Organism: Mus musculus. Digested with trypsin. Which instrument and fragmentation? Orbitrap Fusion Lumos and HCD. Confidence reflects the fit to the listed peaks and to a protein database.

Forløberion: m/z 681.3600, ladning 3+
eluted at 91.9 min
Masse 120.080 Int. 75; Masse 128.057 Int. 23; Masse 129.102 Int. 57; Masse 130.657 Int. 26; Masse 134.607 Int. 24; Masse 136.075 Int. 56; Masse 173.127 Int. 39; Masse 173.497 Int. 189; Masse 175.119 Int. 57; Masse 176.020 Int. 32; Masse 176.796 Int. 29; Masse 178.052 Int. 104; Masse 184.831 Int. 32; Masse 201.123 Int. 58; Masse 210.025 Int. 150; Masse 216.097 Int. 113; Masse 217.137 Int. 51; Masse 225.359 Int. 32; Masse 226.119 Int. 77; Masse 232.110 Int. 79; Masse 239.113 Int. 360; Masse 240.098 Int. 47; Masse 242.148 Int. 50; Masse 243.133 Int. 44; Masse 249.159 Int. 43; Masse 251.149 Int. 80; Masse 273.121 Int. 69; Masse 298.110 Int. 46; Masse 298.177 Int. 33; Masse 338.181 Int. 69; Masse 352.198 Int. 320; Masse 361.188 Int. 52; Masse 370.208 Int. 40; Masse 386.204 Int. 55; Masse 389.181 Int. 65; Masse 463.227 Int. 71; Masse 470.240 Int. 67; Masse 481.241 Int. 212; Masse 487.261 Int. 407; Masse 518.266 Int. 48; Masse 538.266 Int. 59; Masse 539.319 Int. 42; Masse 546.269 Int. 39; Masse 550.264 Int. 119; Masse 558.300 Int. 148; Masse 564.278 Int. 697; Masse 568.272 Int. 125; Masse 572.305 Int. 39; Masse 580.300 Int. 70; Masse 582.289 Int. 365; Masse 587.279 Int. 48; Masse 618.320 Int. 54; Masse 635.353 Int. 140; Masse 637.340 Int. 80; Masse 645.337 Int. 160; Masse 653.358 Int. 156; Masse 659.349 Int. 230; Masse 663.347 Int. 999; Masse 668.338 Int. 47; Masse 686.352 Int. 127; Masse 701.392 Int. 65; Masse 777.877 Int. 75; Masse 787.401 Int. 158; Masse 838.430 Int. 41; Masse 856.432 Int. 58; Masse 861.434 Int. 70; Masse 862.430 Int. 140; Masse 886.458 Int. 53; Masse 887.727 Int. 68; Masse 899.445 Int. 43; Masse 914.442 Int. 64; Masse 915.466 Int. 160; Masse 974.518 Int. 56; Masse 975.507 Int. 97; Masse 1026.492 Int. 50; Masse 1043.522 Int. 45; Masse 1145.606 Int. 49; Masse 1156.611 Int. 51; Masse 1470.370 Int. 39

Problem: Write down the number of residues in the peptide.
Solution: Number of residues: 19.

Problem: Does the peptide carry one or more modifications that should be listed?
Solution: Nope.

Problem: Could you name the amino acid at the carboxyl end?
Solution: It is arginine (R).

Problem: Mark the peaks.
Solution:
136.075: imm(Y)
173.127: a2
175.119: y1
201.123: b2
226.119: internal PGA
298.177: b3
370.208: internal IQQ
389.181: internal PGAY
470.240: y4-NH3
487.261: y4
539.319: internal PTVIQ
558.300: y5
587.279: internal PGAYPT
659.349: y6
668.338: b7-H2O
686.352: b7
787.401: b8
886.458: b9
915.466: y8
1026.492: y9-NH3
1043.522: y9
1156.611: y10

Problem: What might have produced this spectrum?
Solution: LSPGAYPTVIQQQTAPSQR
Chance of being right: 0.98
Other contenders: none found

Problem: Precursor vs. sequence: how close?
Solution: From the calculated m/z, 681.3604, an error of -0.5 ppm follows.

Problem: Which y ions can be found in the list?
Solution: y1, y4, y5, y6, y8, y9 and y10.

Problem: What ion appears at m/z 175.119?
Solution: The ion y1 accounts for m/z 175.119: the last residue (R), charge 1+.

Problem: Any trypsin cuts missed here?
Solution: Missed sites: 0.